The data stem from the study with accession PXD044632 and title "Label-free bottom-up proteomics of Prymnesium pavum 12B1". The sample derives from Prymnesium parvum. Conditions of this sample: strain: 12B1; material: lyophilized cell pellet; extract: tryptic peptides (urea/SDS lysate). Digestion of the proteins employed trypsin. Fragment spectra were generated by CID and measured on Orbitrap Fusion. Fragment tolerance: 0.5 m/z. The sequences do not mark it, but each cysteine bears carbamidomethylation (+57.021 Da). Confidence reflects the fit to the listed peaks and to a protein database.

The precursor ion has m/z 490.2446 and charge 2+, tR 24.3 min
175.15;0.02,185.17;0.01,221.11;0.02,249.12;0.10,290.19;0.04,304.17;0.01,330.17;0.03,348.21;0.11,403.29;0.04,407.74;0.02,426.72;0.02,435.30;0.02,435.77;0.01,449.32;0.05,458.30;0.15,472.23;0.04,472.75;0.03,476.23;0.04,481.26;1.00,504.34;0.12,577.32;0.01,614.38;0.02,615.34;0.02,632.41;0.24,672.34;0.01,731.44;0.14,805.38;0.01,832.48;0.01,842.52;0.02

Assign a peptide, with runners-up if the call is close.
- M[Oxidation]TVQTLDR (0.99)

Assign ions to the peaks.
m/z 481.26: prec-H2O++
m/z 632.41: y5
m/z 458.30: b4-H2O
m/z 731.44: y6
m/z 504.34: y4
m/z 348.21: b3
m/z 249.12: b2
m/z 290.19: y2
m/z 403.29: y3
m/z 476.23: b4
m/z 330.17: b3-H2O
m/z 175.15: y1
m/z 615.34: y5-NH3
m/z 221.11: a2
m/z 614.38: y5-H2O
m/z 805.38: b7
m/z 577.32: b5
m/z 672.34: b6-H2O

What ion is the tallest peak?
The peak at m/z 481.26 comes from prec-H2O++, that is, the whole peptide after loss of water.

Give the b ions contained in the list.
b2, b3, b4, b5 and b7.

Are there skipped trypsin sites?
Count: 0.

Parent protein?
Fructose-bisphosphate aldolase (AB1Y20_009812, A0AB34K5M0), residues 285 to 292.